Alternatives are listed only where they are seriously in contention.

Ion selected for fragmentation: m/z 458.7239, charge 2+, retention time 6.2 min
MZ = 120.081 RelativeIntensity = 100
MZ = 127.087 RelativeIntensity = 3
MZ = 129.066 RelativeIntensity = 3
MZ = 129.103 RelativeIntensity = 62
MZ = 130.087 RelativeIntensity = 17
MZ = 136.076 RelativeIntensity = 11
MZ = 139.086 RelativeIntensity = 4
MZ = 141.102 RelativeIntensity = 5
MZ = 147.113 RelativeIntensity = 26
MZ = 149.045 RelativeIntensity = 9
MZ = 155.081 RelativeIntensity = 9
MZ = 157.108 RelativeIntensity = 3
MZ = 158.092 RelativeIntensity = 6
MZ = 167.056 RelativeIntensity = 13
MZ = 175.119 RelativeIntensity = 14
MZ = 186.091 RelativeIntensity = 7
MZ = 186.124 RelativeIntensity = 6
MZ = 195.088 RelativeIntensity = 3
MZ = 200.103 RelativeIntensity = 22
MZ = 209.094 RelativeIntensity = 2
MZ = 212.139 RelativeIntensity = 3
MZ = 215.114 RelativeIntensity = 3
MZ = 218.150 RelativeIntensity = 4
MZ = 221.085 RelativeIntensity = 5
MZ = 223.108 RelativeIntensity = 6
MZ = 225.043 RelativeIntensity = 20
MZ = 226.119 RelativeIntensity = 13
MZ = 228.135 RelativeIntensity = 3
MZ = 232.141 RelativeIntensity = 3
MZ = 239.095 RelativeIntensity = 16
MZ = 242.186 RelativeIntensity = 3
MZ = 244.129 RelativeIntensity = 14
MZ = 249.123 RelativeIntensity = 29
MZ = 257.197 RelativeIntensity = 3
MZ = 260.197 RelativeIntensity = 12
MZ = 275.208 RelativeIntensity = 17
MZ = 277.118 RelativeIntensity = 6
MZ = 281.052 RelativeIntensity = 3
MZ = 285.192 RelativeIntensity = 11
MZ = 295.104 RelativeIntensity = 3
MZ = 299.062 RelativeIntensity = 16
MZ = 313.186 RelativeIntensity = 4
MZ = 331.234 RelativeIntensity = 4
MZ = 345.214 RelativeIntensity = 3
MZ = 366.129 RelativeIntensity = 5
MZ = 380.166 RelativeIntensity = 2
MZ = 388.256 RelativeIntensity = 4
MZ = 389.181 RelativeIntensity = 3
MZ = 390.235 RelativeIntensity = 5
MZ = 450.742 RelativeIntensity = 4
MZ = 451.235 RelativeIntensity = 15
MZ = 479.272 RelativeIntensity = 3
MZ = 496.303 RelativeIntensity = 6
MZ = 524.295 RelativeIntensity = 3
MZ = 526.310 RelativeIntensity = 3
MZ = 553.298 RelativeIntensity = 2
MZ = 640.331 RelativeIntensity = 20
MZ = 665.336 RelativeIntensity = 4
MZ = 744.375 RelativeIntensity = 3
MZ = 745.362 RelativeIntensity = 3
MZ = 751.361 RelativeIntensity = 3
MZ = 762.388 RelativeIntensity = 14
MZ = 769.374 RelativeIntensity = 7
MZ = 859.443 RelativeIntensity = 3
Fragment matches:
mz,ion
120.081,imm. F
129.103,y1-H2O
130.087,y1-NH3
136.076,imm. Y
147.113,y1
249.123,a2
257.197,y2-H2O
275.208,y2
277.118,b2
366.129,int(SYD)
390.235,y3
553.298,y4
640.331,y5
751.361,y6-H2O
769.374,y6
Top hit: FESYDKK (99%)
Modifications: none
Monoisotopic mass: 915.4338 Da
Precursor mass error: -0.6 ppm
Intensity explained: 49%
Backbone bonds with an ion: 6 of 6
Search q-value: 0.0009
Observed mass: 915.433 Da
Order taken from the database: none

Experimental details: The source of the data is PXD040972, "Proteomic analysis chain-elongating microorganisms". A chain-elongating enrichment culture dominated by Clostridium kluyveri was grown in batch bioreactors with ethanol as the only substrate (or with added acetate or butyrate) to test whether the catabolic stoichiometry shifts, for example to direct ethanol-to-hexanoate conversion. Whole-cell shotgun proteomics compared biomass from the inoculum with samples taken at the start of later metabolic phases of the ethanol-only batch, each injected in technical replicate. Proteins were digested with trypsin. Acquisition details: instrument Q Exactive, fragmentation HCD.